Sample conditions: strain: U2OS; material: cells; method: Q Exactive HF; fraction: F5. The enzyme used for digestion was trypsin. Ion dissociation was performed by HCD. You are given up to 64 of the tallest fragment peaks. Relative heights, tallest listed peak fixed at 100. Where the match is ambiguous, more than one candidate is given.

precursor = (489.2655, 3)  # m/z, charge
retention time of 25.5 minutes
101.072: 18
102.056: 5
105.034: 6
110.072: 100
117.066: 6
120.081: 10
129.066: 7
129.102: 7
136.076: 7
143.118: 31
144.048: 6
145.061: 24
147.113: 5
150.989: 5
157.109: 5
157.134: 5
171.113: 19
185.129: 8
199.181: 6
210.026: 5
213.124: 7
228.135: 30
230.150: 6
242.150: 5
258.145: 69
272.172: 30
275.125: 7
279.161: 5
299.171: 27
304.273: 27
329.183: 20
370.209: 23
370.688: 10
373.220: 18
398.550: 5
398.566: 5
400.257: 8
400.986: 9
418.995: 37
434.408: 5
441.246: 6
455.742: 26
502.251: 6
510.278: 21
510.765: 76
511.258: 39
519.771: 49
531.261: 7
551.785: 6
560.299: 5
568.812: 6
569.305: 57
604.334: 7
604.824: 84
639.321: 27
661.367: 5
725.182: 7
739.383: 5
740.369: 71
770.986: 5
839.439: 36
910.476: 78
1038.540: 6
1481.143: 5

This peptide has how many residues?
It has 14 residues.

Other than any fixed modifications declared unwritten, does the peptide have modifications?
Yes, it is modified: deamidation on Q10.

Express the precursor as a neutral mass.
First m/z − 1.00728, then × 3: 1464.775 Da.

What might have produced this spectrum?
SGLAVQAVTQ[Deamidated]HTPR
Posterior probability: 0.99

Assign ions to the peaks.
101.072 [imm. Q], 110.072 [imm. H], 117.066 [a2], 143.118 [GL-CO internal], 145.061 [b2], 157.109 [y1-H2O], 157.134 [LA-CO internal], 171.113 [GL internal], 185.129 [LA internal], 228.135 [VQ internal], 230.150 [a3], 242.150 [GLA internal], 258.145 [b3], 272.172 [y2], 299.171 [AVQ internal], 329.183 [b4], 370.209 [AVQA internal], 370.688 [y6^2], 373.220 [y3], 441.246 [y12^3], 455.742 [y8^2], 510.278 [y4], 510.765 [y9-H2O^2], 511.258 [y9-NH3^2], 519.771 [y9^2], 560.299 [y10-H2O^2], 569.305 [y10^2], 604.824 [y11^2], 639.321 [y5], 661.367 [y12^2], 740.369 [y6], 839.439 [y7], 910.476 [y8], 1038.540 [y9]